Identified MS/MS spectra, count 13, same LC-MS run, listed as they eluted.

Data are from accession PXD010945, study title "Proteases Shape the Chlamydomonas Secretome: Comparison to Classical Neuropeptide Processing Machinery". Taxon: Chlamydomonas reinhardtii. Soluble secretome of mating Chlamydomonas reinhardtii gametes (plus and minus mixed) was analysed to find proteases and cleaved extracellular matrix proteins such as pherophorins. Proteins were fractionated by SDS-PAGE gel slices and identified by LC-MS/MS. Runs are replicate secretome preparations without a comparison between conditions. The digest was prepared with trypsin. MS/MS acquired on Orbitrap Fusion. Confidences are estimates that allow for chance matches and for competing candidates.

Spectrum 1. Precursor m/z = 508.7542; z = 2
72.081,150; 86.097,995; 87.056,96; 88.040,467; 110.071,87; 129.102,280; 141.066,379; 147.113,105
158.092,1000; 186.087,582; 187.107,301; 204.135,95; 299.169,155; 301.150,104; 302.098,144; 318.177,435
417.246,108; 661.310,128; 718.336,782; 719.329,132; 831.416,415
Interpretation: QGLQEQDAK
Conf.: 90%
PTMs: none | Formula: C41H69N13O17 | Precursor mass error: +0.4 ppm | Explained intensity: 69% | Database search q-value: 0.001 | Species: Chlamydomonas reinhardtii
Fragment assignments:
86.10,L/I immonium
88.04,D immonium
129.10,y1-H2O+
147.11,y1+
158.09,a2+
186.09,b2+
299.17,b3+
718.34,y6+
831.42,y7+

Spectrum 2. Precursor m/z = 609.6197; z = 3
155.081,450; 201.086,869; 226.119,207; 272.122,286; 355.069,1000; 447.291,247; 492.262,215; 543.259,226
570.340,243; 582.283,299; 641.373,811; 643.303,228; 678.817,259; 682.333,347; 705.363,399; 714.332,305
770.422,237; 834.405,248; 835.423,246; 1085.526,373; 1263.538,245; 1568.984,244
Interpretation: QAAEAAEAGGHEAAAGM(ox)LR
Conf.: 90%
PTMs: oxidation on M17 | Formula: C73H119N25O28S | Precursor mass error: -0.2 ppm | Explained intensity: 46% | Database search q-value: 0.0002 | Species: Chlamydomonas reinhardtii
Fragment assignments:
272.12,AAE internal
492.26,y4+
543.26,y11++
641.37,y7-CH4SO+
643.30,y13++
678.82,y14++
682.33,y15-CH4SO++
705.36,y7+
714.33,y15++
834.41,y8+
1085.53,y11+

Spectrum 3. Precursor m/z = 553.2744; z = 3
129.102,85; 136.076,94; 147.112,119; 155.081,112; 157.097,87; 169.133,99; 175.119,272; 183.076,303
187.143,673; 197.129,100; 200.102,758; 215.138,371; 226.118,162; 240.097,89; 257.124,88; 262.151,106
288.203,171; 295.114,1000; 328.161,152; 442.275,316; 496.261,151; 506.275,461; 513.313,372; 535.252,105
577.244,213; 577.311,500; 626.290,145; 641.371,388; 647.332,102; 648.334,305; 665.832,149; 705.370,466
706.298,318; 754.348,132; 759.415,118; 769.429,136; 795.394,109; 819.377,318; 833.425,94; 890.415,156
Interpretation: AQQPGAGGSAQQAAM(ox)LR
Conf.: 99%
PTMs: oxidation on M15 | Formula: C66H112N24O24S | Precursor mass error: +0.7 ppm | Explained intensity: 49% | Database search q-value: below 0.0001 | Species: Chlamydomonas reinhardtii
Fragment assignments:
175.12,y1+
183.08,b2-NH3+
200.10,b2+
226.12,PGA internal
288.20,y2+
328.16,b3+
442.28,y4-CH4SO+
506.28,y4+
513.31,y5-CH4SO+
577.31,y5+
641.37,y6-CH4SO+
665.83,y14++
705.37,y6+
754.35,b9+
769.43,y7-CH4SO+
833.43,y7+

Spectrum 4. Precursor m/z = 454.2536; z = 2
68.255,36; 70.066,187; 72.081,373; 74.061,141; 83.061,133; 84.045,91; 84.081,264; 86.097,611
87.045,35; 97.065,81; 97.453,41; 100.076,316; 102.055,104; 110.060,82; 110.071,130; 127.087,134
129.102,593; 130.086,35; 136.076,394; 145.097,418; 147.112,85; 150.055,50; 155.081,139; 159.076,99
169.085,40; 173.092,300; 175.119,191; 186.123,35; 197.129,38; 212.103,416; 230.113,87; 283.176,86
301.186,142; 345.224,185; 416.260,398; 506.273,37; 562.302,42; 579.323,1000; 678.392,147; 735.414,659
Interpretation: ATGVYAGLR
Conf.: 99%
PTMs: none | Formula: C40H66N12O12 | Precursor mass error: +0.4 ppm | Explained intensity: 67% | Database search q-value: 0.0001 | Species: Chlamydomonas reinhardtii
Fragment assignments:
72.08,V immonium
74.06,T immonium
86.10,L/I immonium
136.08,Y immonium
145.10,a2+
155.08,b2-H2O+
159.08,TG internal
173.09,b2+
175.12,y1+
212.10,b3-H2O+
230.11,b3+
345.22,y3+
416.26,y4+
562.30,y5-NH3+
579.32,y5+
678.39,y6+
735.41,y7+

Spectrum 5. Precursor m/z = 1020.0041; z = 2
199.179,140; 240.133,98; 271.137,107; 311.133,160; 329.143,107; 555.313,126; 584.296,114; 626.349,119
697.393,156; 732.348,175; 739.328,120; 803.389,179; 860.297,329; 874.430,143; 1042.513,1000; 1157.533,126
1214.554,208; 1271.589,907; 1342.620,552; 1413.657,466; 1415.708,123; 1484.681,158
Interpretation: LLEQAAAAGGDPAAAQAEADAK
Conf.: 90%
PTMs: none | Formula: C85H139N25O33 | Precursor mass error: -1.5 ppm | Explained intensity: 88% | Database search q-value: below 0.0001 | Species: Chlamydomonas reinhardtii
Fragment assignments:
199.18,a2+
240.13,PAA internal
271.14,QAA internal
311.13,EQA-H2O internal
329.14,EQA internal
555.31,b5+
626.35,b6+
697.39,b7+
732.35,y7+
803.39,y8+
874.43,y9+
1042.51,y11+
1157.53,y12+
1214.55,y13+
1271.59,y14+
1342.62,y15+
1413.66,y16+
1484.68,y17+

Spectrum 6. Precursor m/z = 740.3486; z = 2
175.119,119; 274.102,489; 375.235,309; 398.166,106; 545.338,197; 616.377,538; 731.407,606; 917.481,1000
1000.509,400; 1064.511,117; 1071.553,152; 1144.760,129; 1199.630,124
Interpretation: SEGAAM(ox)WDAAVSLR
Conf.: 99%
PTMs: oxidation on M6 | Formula: C62H98N18O22S | Precursor mass error: +0.2 ppm | Explained intensity: 85% | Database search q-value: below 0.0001 | Species: Chlamydomonas reinhardtii
Fragment assignments:
175.12,y1+
274.10,b3+
375.24,y3+
398.17,b5-H2O+
545.34,y5+
616.38,y6+
731.41,y7+
917.48,y8+
1064.51,y9+
1071.55,y10-CH4SO+

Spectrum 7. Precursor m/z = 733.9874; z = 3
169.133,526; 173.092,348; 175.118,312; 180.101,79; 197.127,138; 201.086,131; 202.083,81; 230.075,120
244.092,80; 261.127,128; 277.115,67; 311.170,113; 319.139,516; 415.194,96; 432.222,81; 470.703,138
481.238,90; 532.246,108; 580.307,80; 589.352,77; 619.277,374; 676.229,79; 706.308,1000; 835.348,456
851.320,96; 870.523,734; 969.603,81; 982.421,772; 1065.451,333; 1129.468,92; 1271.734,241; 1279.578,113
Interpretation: AEDNADQLTLM(ox)FESSNQDR
Conf.: 90%
PTMs: oxidation on M11 | Formula: C88H138N26O38S | Precursor mass error: +0.8 ppm | Explained intensity: 58% | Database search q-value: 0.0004 | Species: Chlamydomonas reinhardtii
Fragment assignments:
173.09,a2+
175.12,y1+
201.09,b2+
202.08,SN internal
230.08,DN internal
244.09,DQ internal
261.13,LM(ox) internal
277.12,FE internal
532.25,y4+
619.28,y5+
706.31,y6+
835.35,y7+
982.42,y8+
1065.45,y9-CH4SO+
1279.58,y11-CH4SO+

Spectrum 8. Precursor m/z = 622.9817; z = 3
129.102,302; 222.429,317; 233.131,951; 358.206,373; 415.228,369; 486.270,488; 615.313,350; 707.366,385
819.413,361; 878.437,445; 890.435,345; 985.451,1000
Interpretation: GVELHLGDGVAGFEAGPGGK
Conf.: 90%
PTMs: none | Formula: C82H127N23O27 | Precursor mass error: -2.1 ppm | Explained intensity: 53% | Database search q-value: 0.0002 | Species: Chlamydomonas reinhardtii
Fragment assignments:
129.10,a2+
358.21,y4+
415.23,y5+
486.27,y6+
615.31,y7+
819.41,y9+
878.44,b9+
890.44,y10+

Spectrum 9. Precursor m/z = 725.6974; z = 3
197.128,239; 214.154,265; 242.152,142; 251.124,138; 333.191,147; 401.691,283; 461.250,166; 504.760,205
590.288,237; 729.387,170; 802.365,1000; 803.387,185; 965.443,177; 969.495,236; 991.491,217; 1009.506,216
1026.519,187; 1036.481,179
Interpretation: QLPDRDSITIAYPDEGAWK
Conf.: 90%
PTMs: none | Formula: C97H147N25O32 | Precursor mass error: +2.7 ppm | Explained intensity: 73% | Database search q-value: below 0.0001 | Species: Chlamydomonas reinhardtii
Fragment assignments:
214.15,a2+
242.15,b2+
333.19,y2+
401.69,y7++
461.25,y4+
504.76,b9-H2O++
590.29,y5+
802.37,y7+
965.44,y8+
1009.51,b9-NH3+
1026.52,b9+
1036.48,y9+

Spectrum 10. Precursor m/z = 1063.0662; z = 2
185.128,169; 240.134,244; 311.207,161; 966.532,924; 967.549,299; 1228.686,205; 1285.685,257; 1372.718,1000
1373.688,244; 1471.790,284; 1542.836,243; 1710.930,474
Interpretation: LATEPAAVSGYVPNEGLPALR
Conf.: 90%
PTMs: none | Formula: C95H153N25O30 | Precursor mass error: -1.7 ppm | Explained intensity: 84% | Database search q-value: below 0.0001 | Species: Chlamydomonas reinhardtii
Fragment assignments:
185.13,b2+
240.13,PAA internal
966.53,y9+
1228.69,y11+
1285.69,y12+
1372.72,y13+
1471.79,y14+
1542.84,y15+
1710.93,y17+

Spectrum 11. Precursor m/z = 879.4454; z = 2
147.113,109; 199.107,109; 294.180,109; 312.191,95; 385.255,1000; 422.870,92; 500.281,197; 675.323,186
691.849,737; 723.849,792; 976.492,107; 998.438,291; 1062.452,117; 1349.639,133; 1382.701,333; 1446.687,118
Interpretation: TPLPPM(ox)ETFLDDPLR
Conf.: 90%
PTMs: oxidation on M6 | Formula: C79H124N18O25S | Precursor mass error: +3.2 ppm | Explained intensity: 84% | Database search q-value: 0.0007 | Species: Chlamydomonas reinhardtii
Fragment assignments:
199.11,b2+
294.18,b3-H2O+
312.19,b3+
385.26,y3+
500.28,y4+
675.32,y11++
691.85,y12-CH4SO++
723.85,y12++
1349.64,y11+
1382.70,y12-CH4SO+
1446.69,y12+

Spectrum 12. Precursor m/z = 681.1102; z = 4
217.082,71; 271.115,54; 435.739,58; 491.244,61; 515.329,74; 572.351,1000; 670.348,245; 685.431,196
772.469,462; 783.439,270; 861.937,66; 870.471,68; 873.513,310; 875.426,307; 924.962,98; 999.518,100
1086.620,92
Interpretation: STERPVLSEEQIEHNVTSIGNLLR
Conf.: 90%
PTMs: none | Formula: C115H193N35O41 | Precursor mass error: +0.9 ppm | Explained intensity: 95% | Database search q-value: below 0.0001 | Species: Chlamydomonas reinhardtii
Fragment assignments:
217.08,SE internal
435.74,b8++
515.33,y4+
572.35,y5+
670.35,b6+
685.43,y6+
772.47,y7+
783.44,b7+
870.47,b8+
873.51,y8+
875.43,b15++
924.96,b16++
999.52,b9+
1086.62,y10+

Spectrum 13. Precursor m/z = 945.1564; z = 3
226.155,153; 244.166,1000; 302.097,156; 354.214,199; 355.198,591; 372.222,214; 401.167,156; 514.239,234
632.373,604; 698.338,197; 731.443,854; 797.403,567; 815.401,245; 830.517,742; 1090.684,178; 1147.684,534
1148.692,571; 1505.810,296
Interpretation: VLDDATTVGDNQVTEQGFIVVFIQPK
Conf.: 90%
PTMs: none | Formula: C127H201N31O42 | Precursor mass error: -2.5 ppm | Explained intensity: 95% | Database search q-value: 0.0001 | Species: Chlamydomonas reinhardtii
Fragment assignments:
226.16,y2-H2O+
244.17,y2+
302.10,DDA internal
354.21,y3-H2O+
355.20,y3-NH3+
372.22,y3+
632.37,y5+
698.34,b7-H2O+
731.44,y6+
797.40,b8-H2O+
815.40,b8+
830.52,y7+
1090.68,y9+
1147.68,y10+
1148.69,y10+ 13C
1505.81,y13+